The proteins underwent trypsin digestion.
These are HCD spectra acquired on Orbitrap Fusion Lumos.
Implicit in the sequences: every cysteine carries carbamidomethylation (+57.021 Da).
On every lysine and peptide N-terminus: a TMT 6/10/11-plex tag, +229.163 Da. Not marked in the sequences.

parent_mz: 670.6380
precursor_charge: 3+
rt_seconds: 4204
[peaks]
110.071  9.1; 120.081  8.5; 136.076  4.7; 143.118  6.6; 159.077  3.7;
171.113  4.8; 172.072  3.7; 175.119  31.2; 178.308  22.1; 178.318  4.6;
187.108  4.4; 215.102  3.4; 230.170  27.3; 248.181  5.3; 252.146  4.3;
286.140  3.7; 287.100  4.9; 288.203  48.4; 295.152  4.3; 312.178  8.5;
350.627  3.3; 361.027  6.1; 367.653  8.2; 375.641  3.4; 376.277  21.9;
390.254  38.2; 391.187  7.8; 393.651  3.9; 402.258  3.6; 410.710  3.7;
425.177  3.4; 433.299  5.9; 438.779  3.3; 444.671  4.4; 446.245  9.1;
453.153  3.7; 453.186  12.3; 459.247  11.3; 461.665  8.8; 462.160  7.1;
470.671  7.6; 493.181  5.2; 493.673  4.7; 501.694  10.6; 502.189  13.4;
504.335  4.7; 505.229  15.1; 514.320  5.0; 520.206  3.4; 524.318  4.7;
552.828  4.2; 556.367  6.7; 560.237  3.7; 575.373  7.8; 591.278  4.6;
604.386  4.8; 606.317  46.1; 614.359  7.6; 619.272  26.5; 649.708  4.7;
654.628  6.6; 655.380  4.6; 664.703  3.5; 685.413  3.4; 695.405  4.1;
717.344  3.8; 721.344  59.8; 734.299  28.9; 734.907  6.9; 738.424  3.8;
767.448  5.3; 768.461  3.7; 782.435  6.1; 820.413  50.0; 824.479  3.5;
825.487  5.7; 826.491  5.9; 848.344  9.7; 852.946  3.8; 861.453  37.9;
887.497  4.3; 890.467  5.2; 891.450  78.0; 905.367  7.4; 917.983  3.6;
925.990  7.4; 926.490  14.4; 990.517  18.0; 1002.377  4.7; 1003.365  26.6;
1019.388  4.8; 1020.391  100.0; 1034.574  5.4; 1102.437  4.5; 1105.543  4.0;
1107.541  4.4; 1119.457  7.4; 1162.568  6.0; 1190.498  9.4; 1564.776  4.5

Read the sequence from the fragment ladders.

The precursor m/z of 670.6380 at charge 3+ translates to a neutral mass of 2008.892 Da.

y series read C-terminus first; origin at water plus a proton (19.018):
y1 175.119: +156.101 = R
y2 312.178: +137.059 = H
y3 459.247: +147.069 = F
y4 606.317: +147.070 = F
y5 721.344: +115.027 = D
y6 820.413: +99.069 = V
y7 891.450: +71.037 = A
y8 990.517: +99.067 = V
y9 1105.543: +115.026 = D
y10 1162.568: +57.025 = G
The gap from the last y ion to the whole peptide (MH+) is 847.33, which corresponds to a gap that this step does not resolve

With a proton (1.007) as the starting point, the b ladder from the N-terminus reads:
b2 505.229: +504.222 = a mass that would fit C(+57.02) + D, after taking off the terminal +229.16
b3 619.272: +114.043 = N
b4 734.299: +115.027 = D
b5 848.344: +114.045 = N
b6 905.367: +57.023 = G
b7 1020.391: +115.024 = D
b8 1119.457: +99.066 = V
b9 1190.498: +71.041 = A

Reading, N- to C-terminus: [504.222]NDNGDVAVDFFHR (unresolved stretches are given as masses).

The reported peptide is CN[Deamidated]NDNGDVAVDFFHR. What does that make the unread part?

[TMT6plex]-C[Carbamidomethyl]N[Deamidated] accounts for the 504.222 gap (calc. 504.221).
Calculated mass 2008.890 Da; observed 2008.892 Da.

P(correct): 98%
Annotated peaks: 110.071 is immonium H; 120.081 is immonium F; 143.118 is int(VA-CO); 171.113 is int(VA); 172.072 is int(NG); 175.119 is y1; 187.108 is int(DV-CO); 215.102 is int(DV); 230.170 is intact tag; 286.140 is int(DVA); 287.100 is int(DNG); 295.152 is y2-NH3; 312.178 is y2; 410.710 is y6(2+); 459.247 is y3; 505.229 is b2; 591.278 is a3; 606.317 is y4; 619.272 is b3; 721.344 is y5; 734.299 is b4; 820.413 is y6; 848.344 is b5; 891.450 is y7; 905.367 is b6; 990.517 is y8; 1002.377 is b7-H2O; 1003.365 is b7-NH3; 1020.391 is b7; 1102.437 is b8-NH3; 1105.543 is y9; 1119.457 is b8; 1162.568 is y10; 1190.498 is b9